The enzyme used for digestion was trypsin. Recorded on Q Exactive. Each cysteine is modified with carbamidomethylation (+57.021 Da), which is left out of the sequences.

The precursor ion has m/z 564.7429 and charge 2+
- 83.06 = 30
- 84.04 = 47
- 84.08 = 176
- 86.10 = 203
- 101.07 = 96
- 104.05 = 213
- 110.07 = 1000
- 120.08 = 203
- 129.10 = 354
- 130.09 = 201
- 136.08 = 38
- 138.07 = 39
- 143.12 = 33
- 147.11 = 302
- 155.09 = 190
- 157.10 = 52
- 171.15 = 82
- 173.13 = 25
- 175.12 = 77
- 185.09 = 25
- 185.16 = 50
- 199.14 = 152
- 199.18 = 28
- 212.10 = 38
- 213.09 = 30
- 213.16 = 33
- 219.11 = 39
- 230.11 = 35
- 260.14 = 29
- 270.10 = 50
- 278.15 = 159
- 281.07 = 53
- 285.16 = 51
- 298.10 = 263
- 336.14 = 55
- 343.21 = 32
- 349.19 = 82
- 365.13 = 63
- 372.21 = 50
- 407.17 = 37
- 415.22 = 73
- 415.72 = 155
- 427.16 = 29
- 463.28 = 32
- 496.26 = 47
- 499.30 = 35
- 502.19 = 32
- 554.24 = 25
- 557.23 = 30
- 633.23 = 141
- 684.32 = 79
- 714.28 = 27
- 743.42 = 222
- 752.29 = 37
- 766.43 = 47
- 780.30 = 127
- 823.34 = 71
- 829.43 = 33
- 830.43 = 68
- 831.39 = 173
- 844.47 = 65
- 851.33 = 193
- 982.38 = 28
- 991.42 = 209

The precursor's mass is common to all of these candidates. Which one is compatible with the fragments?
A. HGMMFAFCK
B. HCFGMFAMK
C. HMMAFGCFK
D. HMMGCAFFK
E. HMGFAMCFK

(B)

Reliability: very strong
Peak identities: {"84.08": "imm(K-NH3)", "104.05": "imm(M)", "110.07": "imm(H)", "120.08": "imm(F)", "129.10": "y1-H2O", "130.09": "y1-NH3", "147.11": "y1", "219.11": "internal-FA", "260.14": "y2-H2O", "270.10": "a2", "278.15": "y2", "298.10": "b2", "349.19": "y3", "365.13": "internal-CFG", "407.17": "internal-GMFA", "427.16": "b3-H2O", "496.26": "y4", "502.19": "b4", "633.23": "b5", "684.32": "y6", "780.30": "b6", "823.34": "a7", "831.39": "y7", "851.33": "b7", "982.38": "b8", "991.42": "y8"}